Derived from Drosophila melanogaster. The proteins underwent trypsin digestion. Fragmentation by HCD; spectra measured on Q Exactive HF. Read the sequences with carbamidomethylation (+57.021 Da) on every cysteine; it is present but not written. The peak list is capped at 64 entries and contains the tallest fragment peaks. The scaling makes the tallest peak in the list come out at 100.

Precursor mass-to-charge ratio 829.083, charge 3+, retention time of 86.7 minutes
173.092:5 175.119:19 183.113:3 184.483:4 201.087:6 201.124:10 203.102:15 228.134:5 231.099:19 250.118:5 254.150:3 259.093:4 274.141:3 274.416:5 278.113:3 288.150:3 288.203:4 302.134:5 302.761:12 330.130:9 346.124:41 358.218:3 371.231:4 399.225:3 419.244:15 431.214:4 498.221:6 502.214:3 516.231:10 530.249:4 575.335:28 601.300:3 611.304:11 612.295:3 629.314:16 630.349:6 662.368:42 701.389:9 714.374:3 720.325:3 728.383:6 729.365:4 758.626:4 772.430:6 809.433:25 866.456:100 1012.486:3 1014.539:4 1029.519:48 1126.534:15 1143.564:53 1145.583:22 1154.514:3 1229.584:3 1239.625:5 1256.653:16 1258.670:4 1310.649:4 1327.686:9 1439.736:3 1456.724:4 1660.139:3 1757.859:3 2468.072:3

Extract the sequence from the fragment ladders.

Taking the precursor at m/z 829.083 with its charge of 3+, we get a neutral mass of 2484.227 Da.

With water plus a proton (19.018) as the starting point, the y ladder from the C-terminus reads:
y1 175.119: +156.101 = R
y2 288.203: +113.084 = L/I
y3 419.244: +131.041 = M
y(n) 575.335: +156.091 = a gap (could be R, or G + V, in either order)
y(n) 662.368: +87.033 = S
y(n) 809.433: +147.065 = F
y(n) 866.456: +57.023 = G
y(n) 1143.564: +277.108 = a gap (could be N + Y, in either order)
y(n) 1256.653: +113.089 = L/I
y(n) 1327.686: +71.033 = A
y(n) 1757.859: +430.173 = a gap, not read here
End of the y ladder to MH+: 727.38 = a gap, not read here

The b ions, taken from the N-terminus, build up from a proton (1.007):
b2 231.099: +230.092 = a gap (could be E + T, or M + V, in either order)
b3 346.124: +115.025 = D
b5 516.231: +170.107 = a gap (could be A + V, or G + L/I, in either order)
b6 629.314: +113.083 = L/I
b7 728.383: +99.069 = V
b(n) 1029.519: +301.136 = a gap, not read here
b(n) 1229.584: +200.065 = a gap (could be A + E, in either order)
b(n) 1456.724: +227.140 = a gap (could be A + R, or L/I + N, or Q + V, in either order)

From b 1029.519, y 1327.686 and the neutral mass: 129.04 = E
From b 1456.724, y 1143.564 and the neutral mass: 114.05 = N
From b 1456.724, y 866.456 and the neutral mass: 163.06 = Y

From these steps alone: <gap 230.092>D<gap 170.107>LV<gap 301.136>EALNYGFS<gap 156.091>MLR. Mass does not tell L from I, so L stands for either.

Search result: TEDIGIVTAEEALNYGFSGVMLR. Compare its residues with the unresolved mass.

230.092 = TE (calculated 230.090)
170.107 = IG (calculated 170.106)
301.136 = TAE (calculated 301.127)
156.091 = GV (calculated 156.090)
Total: 2484.221 Da calculated, 2484.227 Da from the precursor.

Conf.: very strong
Fragment annotation: 173.092 (int. TA) | 175.119 (y1+) | 183.113 (int. VT-H2O) | 201.087 (int. AE) | 201.124 (int. VT) | 203.102 (a2+) | 228.134 (int. LN) | 231.099 (b2+) | 250.118 (int. NY-CO) | 259.093 (int. EE) | 278.113 (int. NY) | 288.203 (y2+) | 302.134 (int. TAE) | 330.130 (int. AEE) | 346.124 (b3+) | 371.231 (int. GIVT) | 399.225 (int. DIGI) | 419.244 (y3+) | 498.221 (b5-H2O+) | 516.231 (b5+) | 575.335 (y5+) | 611.304 (b6-H2O+) | 629.314 (b6+) | 662.368 (y6+) | 728.383 (b7+) | 809.433 (y7+) | 866.456 (y8+) | 1012.486 (y9-NH3+) | 1029.519 (b10+) | 1126.534 (y10-NH3+) | 1143.564 (y10+) | 1229.584 (b12+) | 1239.625 (y11-NH3+) | 1256.653 (y11+) | 1310.649 (y12-NH3+) | 1327.686 (y12+) | 1456.724 (b14+) | 1757.859 (y16+)